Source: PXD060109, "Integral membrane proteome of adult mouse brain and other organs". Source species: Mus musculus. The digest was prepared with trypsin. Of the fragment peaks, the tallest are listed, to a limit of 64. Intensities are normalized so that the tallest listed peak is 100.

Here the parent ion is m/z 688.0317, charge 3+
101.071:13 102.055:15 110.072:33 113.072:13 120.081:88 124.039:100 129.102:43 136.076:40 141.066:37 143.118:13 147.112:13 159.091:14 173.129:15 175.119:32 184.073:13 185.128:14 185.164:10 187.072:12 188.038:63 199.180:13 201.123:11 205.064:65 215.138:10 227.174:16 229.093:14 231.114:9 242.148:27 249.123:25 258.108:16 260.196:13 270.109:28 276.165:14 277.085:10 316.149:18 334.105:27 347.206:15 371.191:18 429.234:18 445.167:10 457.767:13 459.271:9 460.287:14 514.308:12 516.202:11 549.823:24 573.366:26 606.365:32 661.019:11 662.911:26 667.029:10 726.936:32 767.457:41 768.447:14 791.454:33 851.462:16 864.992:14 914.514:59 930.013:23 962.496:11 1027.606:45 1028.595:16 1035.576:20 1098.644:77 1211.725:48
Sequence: GM[Oxidation]EFEGAIIALFH[Carbamidomethyl]LLATR
Probability correct: 90%
Modified residues: oxidation on M2 and carbamidomethylation on H13 | Calculated mass: 2061.0717 Da | Precursor mass error: +0.7 ppm | Intensity explained: 61% | Backbone bonds with an ion: 15 of 17 | Protein: Protein transport protein Sec61 subunit alpha isoform 1 (Sec61a1, P61620) | Protein's organism: Mus musculus | Order taken from the database: G1-M2, G6-A7
Assigned peaks: 120.081 [immonium F]; 1098.644 [y9]; 205.064 [b2]; 914.514 [y7]; 1211.725 [y10]; 1027.606 [y8]; 767.457 [y6]; 141.066 [b2-CH4SO]; 110.072 [immonium H]; 791.454 [y14^2]; 726.936 [y13^2]; 606.365 [y10^2]; 175.119 [y1]; 270.109 [b3-CH4SO]; 334.105 [b3]; 242.148 [int GAI]; 573.366 [y5]; 662.911 [y11^2]; 549.823 [y9^2]; 371.191 [int EGAI]; 227.174 [int II]; 258.108 [int EGA]; 347.206 [y3]; 102.055 [immonium E]; 864.992 [y15^2]; 276.165 [y2]; 185.128 [int AI]; 460.287 [y4]; 199.180 [int II-CO]; 457.767 [y7^2]; 187.072 [int EG]; 514.308 [y8^2]; 277.085 [int M[Oxidation]E]